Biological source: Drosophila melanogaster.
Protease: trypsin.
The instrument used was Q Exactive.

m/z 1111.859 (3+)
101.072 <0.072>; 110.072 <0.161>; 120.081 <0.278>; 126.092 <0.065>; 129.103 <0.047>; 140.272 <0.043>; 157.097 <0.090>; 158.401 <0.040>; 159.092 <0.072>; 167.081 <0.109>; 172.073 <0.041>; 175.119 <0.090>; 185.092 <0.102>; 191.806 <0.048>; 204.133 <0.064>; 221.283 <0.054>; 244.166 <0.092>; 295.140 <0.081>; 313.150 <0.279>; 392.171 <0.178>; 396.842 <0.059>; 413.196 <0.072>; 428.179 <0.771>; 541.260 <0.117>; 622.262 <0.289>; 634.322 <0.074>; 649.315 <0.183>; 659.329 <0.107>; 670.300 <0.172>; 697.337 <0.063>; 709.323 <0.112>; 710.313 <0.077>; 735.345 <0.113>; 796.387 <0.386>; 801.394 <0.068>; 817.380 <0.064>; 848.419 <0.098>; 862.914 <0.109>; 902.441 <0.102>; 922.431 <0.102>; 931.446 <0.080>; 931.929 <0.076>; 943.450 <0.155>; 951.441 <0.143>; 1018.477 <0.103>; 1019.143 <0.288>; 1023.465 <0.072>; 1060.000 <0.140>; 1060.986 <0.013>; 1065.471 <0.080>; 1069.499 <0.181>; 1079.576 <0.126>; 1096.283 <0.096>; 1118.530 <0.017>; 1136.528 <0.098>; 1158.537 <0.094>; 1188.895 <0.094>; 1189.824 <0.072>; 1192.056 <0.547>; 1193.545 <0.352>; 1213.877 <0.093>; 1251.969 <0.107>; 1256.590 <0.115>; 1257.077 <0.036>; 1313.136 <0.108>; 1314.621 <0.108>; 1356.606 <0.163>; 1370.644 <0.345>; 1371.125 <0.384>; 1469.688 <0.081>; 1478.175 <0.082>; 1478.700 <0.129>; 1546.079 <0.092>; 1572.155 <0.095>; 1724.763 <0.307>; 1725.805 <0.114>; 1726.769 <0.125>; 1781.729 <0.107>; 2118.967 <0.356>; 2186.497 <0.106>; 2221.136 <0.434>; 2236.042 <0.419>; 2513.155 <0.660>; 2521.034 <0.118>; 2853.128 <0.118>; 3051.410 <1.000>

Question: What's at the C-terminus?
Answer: R, arginine.

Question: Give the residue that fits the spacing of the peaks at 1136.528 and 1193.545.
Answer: Taking the difference yields 57.017, in agreement with glycine (G), residue mass 57.021.

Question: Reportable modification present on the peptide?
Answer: Yes. To be listed: cyclisation to pyroglutamate on the N-terminus, carbamidomethylation on C23 and carbamidomethylation on C29.

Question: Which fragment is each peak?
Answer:
* 175.119 = y1
* 392.171 = y3
* 622.262 = y5
* 735.345 = y6
* 848.419 = y7
* 1065.471 = y9
* 1136.528 = y10
* 1193.545 = y11
* 1356.606 = y12
* 1469.688 = y13
* 862.914 = y16^2
* 931.446 = y17^2
* 2236.042 = y20
* 1118.530 = y20^2
* 1192.056 = y21^2
* 1256.590 = y22^2
* 1313.136 = y23^2
* 1370.644 = y24^2
* 1478.175 = y26^2
* 709.323 = b7
* 951.441 = b9
* 670.300 = y12-17^2
* 922.431 = y17-18^2
* 2118.967 = y19-18
* 1060.000 = y19-18^2
* 796.387 = b14-18^2
* 295.140 = internal-PSQ-18
* 313.150 = internal-PSQ
* 413.196 = internal-QFH
* 428.179 = internal-PSQD
* 541.260 = internal-PSQDL
* 101.072 = Q immonium
* 110.072 = H immonium
* 120.081 = F immonium

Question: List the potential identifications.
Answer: [-17.0265]-QGLPSQDLEFVQFHPTGIYGAGC[+57.0215]LITEGC[+57.0215]R 99%

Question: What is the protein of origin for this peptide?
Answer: Succinate dehydrogenase [ubiquinone] flavoprotein subunit, mitochondrial (SdhA, Q94523), residues 280 to 309.

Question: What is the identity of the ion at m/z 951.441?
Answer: The signal at m/z 951.441 corresponds to b9, namely the first 9 residues (QGLPSQDLE), charge 1+.

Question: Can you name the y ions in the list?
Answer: y1, y3, y5, y6, y7, y9, y10, y11, y12, y13, y16, y17, y20, y21, y22, y23, y24 and y26.

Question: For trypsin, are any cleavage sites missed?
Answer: No site was missed.